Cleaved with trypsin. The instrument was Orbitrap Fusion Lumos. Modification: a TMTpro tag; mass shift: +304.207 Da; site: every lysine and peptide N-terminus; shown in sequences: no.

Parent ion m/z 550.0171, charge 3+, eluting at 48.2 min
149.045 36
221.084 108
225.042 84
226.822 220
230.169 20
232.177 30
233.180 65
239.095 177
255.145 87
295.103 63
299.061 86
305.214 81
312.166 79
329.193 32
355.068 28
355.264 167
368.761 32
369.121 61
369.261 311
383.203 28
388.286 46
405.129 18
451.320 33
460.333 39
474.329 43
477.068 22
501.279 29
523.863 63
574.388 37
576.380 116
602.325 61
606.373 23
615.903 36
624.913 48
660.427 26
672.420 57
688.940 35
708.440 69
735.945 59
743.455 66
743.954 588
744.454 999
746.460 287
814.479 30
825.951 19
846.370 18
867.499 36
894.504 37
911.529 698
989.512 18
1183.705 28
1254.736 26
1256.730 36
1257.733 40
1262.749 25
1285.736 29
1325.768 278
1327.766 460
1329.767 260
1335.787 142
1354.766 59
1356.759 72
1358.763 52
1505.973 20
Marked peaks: y_2-NH3 at 255.145; whole tag at 305.214; y_3-NH3 at 312.166; y_3 at 329.193; b_1++ at 369.261; y_4-NH3 at 383.203; b_3++ at 474.329; y_5 at 501.279; b_4++ at 523.863; b_5++ at 574.388; y_6 at 602.325; b_6-H2O++ at 615.903; b_6++ at 624.913; b_7++ at 660.427; b_8++ at 688.940; y_8 at 814.479; y_9-NH3 at 894.504; y_9 at 911.529
Proposed sequence: KPLVTTAGPR
How sure: 0.99
Mass error: -2.1 ppm; Intensity explained: 25%; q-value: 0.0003; Precursor neutral mass: 1647.029 Da